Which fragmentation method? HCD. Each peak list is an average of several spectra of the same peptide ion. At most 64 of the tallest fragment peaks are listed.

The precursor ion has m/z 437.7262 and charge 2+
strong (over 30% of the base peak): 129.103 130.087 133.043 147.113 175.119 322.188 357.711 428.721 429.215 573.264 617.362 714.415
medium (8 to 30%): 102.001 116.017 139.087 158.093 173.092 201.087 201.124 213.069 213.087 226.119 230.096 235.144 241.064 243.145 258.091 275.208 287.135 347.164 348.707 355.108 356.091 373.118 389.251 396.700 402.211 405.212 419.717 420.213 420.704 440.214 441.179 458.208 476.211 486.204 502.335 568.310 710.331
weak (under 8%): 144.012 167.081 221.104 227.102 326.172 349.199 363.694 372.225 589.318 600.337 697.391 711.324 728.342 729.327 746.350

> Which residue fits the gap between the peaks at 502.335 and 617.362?
Gap of 115.027 observed, consistent with residue mass 115.027 for aspartate (D).

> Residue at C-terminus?
K = lysine.

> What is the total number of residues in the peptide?
It has 7 residues.

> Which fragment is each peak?
- 147.11: y1 +K
- 275.21: y2 +K
- 389.25: y3 +N
- 502.34: y4 +I
- 617.36: y5 +D
- 714.42: y6 +P
- 357.71: y6²⁺
- 258.09: b2 +C[+57.0215]P
- 373.12: b3 +D
- 486.20: b4 +I
- 728.34: b6 +NK
- 129.10: y1-H2O
- 130.09: y1-NH3
- 372.23: y3-NH3
- 600.34: y5-NH3
- 697.39: y6-NH3
- 348.71: y6-H2O²⁺
- 349.20: y6-NH3²⁺
- 355.11: b3-H2O
- 710.33: b6-H2O
- 133.04: a1
- 230.10: a2
- 458.21: a4
- 428.72: parent-H2O²⁺
- 429.22: parent-NH3²⁺
- 213.09: internal-PD
- 243.15: internal-NK
- 326.17: internal-PDI
- 440.21: internal-PDIN
- 568.31: internal-PDINK
- 711.32: b6-H2O iso1

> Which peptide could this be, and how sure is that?
C[+57.0215]PDINKK
Estimated confidence: near certain

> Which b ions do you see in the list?
b2, b3, b4 and b6.

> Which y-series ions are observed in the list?
y1, y2, y3, y4, y5 and y6.

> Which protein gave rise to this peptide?
Uncharacterized protein YbgS (ybgS, P0AAV6), residues 100 to 106.